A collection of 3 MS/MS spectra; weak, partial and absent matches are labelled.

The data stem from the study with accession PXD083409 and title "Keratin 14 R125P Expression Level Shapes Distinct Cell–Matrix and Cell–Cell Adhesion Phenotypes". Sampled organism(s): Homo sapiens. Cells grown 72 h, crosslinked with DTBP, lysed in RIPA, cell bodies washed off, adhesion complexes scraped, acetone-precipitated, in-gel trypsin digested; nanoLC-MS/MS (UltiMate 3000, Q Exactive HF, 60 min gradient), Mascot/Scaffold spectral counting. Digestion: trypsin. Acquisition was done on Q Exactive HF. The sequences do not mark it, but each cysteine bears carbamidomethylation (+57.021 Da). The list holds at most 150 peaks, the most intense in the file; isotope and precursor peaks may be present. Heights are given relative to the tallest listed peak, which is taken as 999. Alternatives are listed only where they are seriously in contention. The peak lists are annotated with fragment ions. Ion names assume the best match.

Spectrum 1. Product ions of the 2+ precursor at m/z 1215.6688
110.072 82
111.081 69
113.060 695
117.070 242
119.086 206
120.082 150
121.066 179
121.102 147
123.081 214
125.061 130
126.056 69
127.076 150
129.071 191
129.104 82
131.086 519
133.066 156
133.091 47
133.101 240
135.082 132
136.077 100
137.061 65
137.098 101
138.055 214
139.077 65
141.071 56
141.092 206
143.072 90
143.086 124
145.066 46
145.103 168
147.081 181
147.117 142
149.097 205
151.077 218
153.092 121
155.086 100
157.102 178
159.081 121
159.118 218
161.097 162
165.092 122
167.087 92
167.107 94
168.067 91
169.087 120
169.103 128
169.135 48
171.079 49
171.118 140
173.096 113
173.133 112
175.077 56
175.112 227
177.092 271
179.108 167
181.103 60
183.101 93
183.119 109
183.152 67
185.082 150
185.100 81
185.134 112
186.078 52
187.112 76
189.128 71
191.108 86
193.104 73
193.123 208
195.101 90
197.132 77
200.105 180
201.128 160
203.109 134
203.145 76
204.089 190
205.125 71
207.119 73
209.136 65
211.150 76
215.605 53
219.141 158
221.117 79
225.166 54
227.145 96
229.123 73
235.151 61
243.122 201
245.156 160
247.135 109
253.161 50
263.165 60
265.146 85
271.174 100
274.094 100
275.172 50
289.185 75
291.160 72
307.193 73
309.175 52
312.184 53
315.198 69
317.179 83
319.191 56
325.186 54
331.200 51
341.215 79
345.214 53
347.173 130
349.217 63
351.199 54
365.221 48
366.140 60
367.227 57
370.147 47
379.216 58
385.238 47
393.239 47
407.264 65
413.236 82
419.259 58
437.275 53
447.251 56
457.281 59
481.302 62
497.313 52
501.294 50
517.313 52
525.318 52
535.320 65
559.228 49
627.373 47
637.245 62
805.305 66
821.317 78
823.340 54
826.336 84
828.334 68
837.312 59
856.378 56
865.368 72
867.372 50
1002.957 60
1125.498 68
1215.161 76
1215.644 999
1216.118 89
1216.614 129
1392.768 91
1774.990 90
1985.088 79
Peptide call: unidentified

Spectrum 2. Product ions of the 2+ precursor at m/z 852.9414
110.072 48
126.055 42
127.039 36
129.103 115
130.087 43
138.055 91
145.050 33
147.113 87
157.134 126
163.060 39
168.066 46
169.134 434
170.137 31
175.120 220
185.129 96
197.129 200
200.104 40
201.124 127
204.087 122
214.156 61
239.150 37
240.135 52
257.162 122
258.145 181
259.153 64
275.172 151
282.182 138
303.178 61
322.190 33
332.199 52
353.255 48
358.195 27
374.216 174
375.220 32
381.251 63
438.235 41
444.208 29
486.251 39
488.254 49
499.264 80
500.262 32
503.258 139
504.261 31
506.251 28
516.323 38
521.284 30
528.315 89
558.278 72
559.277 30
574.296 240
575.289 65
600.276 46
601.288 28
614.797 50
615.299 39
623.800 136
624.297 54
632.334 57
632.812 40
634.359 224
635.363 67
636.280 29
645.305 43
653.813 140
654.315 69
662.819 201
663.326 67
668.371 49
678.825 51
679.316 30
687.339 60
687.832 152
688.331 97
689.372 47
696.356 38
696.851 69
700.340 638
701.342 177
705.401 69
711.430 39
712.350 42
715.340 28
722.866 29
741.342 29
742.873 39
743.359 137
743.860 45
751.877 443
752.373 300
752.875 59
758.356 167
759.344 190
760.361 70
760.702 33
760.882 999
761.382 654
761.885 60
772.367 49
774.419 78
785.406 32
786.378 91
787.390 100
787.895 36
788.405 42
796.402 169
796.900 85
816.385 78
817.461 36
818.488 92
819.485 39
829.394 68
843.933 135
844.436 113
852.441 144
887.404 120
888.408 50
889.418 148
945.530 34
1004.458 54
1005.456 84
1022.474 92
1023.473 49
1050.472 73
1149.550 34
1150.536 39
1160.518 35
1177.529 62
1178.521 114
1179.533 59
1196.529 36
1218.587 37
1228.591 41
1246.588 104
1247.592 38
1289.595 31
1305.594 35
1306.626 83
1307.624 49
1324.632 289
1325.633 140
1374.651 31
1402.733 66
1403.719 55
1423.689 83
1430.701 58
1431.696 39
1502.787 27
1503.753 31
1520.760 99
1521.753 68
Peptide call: unidentified

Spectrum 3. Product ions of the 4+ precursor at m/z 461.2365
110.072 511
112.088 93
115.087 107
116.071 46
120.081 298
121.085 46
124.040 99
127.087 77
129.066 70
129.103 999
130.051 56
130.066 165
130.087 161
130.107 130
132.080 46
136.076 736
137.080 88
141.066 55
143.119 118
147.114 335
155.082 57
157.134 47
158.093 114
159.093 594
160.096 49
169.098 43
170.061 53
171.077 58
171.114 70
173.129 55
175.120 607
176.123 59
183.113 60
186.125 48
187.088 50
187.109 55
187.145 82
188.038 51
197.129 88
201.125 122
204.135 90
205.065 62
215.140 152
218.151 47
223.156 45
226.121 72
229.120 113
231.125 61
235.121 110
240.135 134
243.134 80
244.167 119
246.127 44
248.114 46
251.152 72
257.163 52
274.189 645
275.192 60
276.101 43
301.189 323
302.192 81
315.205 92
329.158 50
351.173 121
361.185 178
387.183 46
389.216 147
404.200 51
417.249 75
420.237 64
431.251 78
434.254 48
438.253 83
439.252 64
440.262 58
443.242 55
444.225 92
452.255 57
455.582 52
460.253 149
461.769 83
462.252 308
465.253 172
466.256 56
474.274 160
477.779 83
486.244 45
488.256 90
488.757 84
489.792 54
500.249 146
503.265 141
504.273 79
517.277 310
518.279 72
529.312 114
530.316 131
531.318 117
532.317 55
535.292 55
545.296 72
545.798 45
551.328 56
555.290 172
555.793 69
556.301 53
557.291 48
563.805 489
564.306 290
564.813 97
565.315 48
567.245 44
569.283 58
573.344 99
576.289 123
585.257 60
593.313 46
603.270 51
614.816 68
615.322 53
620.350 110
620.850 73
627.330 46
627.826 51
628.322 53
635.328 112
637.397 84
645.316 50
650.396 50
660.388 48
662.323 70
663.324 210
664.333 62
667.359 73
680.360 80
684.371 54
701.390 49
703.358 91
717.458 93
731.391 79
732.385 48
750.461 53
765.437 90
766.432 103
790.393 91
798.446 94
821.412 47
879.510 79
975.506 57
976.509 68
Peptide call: none found